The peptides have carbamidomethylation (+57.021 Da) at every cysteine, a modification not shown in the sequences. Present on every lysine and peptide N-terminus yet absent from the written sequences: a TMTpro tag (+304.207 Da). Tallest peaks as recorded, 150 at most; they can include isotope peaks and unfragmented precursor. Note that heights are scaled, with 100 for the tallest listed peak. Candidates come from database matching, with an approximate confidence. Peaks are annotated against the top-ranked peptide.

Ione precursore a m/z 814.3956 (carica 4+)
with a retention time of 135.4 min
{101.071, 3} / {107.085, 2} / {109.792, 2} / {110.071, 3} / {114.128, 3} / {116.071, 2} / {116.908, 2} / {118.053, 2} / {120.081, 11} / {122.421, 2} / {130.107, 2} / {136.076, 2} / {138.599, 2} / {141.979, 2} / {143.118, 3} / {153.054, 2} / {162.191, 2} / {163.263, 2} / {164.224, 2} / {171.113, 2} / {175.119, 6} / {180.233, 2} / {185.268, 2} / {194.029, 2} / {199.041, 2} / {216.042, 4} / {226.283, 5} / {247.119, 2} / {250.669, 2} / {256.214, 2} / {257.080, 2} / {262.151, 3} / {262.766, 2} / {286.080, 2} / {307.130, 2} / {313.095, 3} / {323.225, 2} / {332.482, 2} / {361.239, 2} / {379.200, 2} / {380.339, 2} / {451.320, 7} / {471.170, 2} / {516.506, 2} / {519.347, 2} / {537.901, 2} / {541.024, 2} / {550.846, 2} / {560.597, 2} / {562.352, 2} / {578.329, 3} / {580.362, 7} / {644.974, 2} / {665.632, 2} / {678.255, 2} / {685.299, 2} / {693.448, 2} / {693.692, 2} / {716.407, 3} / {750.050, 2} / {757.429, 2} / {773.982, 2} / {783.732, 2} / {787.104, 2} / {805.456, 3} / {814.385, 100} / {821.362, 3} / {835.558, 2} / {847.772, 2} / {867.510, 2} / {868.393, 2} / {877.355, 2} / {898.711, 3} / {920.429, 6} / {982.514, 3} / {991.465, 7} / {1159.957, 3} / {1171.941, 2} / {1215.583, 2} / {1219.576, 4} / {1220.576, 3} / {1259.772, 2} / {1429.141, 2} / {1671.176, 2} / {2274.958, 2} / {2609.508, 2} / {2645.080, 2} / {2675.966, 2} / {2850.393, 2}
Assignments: y1 +K = 451.320; y2 +E = 580.362; y3 +L = 693.448; y5 +SS = 867.510; b2 +LC = 578.329; b3 +Y[+79.9663] = 821.362; b4 +V = 920.429; b5 +A = 991.465; b7 +LD = 1219.576; y2-H2O = 562.352; imm Q = 101.071; imm F = 120.081; imm Y = 136.076; imm Y(ph) = 216.042; b7 isotope = 1220.576
Possible identities: {"LCY[+79.9663]VALDFEQEM[+15.9949]ATAASSSSLEK": "90%"}
Theoretical neutral mass: 3253.5421 Da
Bonds covered: 9 of 22
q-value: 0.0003

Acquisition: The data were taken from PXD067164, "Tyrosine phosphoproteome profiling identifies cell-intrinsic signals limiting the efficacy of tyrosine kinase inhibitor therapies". This one is from Homo sapiens. Experimental condition: material: cultured cancer cells; medium: RPMI-1640 with 10% FBS; extract: phosphotyrosine peptide immunoprecipitation then Fe-NTA enrichment. Digestion of the proteins employed trypsin. Data were collected with HCD fragmentation on Orbitrap Exploris 480.